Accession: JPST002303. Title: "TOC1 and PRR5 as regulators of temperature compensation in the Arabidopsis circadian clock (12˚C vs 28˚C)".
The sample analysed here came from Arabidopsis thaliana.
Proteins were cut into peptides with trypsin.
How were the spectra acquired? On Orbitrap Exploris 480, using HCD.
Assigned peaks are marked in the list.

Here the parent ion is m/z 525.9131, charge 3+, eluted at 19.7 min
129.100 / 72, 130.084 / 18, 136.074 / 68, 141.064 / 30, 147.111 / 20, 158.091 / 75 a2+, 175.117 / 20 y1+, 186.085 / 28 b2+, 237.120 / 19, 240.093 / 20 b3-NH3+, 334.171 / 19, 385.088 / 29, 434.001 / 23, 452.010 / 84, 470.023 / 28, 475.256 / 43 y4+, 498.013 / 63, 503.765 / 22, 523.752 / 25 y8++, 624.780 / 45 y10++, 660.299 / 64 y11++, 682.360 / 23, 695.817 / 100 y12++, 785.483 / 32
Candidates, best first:
1) NAAASDRWNDVNSR, probability 90%
Modifications: none
Elemental formula: C63H98N24O24
Theoretical neutral mass: 1574.7186 Da
Explained intensity: 43%
Backbone bonds with an ion: 6 of 13
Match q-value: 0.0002
Measured neutral mass: 1574.717 Da
Stretches of unproven order: N1-A2, S5-D6, R7-D10, V11-S13